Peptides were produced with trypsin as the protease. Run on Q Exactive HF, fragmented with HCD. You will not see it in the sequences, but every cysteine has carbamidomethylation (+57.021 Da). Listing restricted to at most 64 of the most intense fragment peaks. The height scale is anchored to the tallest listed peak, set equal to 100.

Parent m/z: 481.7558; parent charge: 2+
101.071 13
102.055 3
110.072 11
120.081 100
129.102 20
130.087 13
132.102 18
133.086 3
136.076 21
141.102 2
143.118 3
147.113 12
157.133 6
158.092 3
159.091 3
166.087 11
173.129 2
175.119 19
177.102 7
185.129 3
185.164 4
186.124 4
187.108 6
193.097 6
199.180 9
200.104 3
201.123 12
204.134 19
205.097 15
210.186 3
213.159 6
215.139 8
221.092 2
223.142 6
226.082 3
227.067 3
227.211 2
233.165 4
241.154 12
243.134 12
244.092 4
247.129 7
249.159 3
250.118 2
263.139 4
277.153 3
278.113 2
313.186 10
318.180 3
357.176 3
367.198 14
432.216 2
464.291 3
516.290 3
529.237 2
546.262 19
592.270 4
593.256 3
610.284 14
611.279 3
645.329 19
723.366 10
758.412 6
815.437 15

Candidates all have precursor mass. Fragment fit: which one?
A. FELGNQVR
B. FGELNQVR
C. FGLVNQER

Pick C, FGLVNQER. The matched b and y ions number 3 for A, 5 for B and 8 for C.

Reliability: very strong
Fragment annotation: 175.119 is y1, 432.216 is y3, 546.262 is y4, 645.329 is y5, 758.412 is y6, 815.437 is y7, 205.097 is b2, 318.180 is b3, 158.092 is y1-NH3, 529.237 is y4-NH3, 177.102 is a2, 101.071 is imm(Q), 102.055 is imm(E), 120.081 is imm(F)